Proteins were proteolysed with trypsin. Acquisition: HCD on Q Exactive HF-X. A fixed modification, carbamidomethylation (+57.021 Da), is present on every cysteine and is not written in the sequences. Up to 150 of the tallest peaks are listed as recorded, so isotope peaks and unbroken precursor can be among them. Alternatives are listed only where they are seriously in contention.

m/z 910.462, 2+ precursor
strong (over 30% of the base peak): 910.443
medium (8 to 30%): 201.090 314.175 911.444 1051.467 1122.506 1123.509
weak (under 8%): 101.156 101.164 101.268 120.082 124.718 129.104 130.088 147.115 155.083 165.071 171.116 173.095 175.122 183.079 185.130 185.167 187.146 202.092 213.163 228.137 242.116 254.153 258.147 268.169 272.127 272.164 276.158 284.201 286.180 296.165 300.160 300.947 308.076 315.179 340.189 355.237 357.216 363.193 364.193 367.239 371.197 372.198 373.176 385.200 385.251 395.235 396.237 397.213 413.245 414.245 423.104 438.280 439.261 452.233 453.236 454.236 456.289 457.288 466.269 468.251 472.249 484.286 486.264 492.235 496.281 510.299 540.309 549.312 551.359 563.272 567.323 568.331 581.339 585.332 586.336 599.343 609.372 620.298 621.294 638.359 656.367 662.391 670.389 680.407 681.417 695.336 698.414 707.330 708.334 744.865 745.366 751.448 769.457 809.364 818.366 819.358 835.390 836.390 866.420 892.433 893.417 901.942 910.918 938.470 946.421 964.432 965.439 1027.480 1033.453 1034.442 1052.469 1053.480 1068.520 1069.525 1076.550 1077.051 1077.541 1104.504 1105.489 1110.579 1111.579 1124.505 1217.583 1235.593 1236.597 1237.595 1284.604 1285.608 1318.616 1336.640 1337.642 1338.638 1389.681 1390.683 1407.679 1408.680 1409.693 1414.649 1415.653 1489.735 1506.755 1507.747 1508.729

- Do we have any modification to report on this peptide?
  No, there is none to report.

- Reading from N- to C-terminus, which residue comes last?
  It is lysine (K).

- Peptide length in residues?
  Residues: 18.

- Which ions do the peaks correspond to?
  1122.506  y11
1051.467  y10
314.175  b3
201.090  b2
1123.509  y11 13C
1336.640  y13
1052.469  y10 13C
1407.679  y14
1337.642  y13 13C
1235.593  y12
567.323  b6-H2O
1408.680  y14 13C
707.330  y7
363.193  y3
1236.597  y12 13C
413.245  b4
680.407  b7-H2O
964.432  y9
620.298  y6
585.332  b6
296.165  b3-H2O
835.390  y8
484.286  b5
395.235  b4-H2O
492.235  y4
1506.755  y15
1507.747  y15 13C
1124.505  y11 13C2
456.289  a5
147.115  y1
708.334  y7 13C
315.179  b3 13C
818.366  y8-NH3
965.439  y9 13C
1338.638  y13 13C2
563.272  y5
173.095  a2
698.414  b7
568.331  b6-H2O 13C
284.201  AIV internal
385.251  a4
1409.693  y14 13C2
183.079  b2-H2O
286.180  a3
751.448  b8-H2O
213.163  IV internal
171.116  VA internal
1053.480  y10 13C2
357.216  ATLA internal
1104.504  y11-H2O
836.390  y8 13C
1237.595  y12 13C2
769.457  b8
185.167  IV-CO internal
272.164  VAT internal
129.104  y1-H2O
254.153  VAT-H2O internal
202.092  b2 13C
466.269  b5-H2O
414.245  b4 13C
355.237  AIVA internal
1034.442  y10-NH3
1033.453  y10-H2O
276.158  y2
130.088  y1-NH3
1489.735  y15-NH3
1105.489  y11-NH3
744.865  y15-H2O²⁺
364.193  y3 13C
586.336  b6 13C
1217.583  y12-H2O
185.130  AI internal
946.421  y9-H2O
745.366  y15-H2O²⁺ 13C
258.147  y2-H2O
695.336  y14-H2O²⁺
901.942  parent-NH3²⁺
396.237  b4-H2O 13C

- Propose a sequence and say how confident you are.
  EAIVATLASEQSGAESEK, 0.99

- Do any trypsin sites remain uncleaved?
  None present.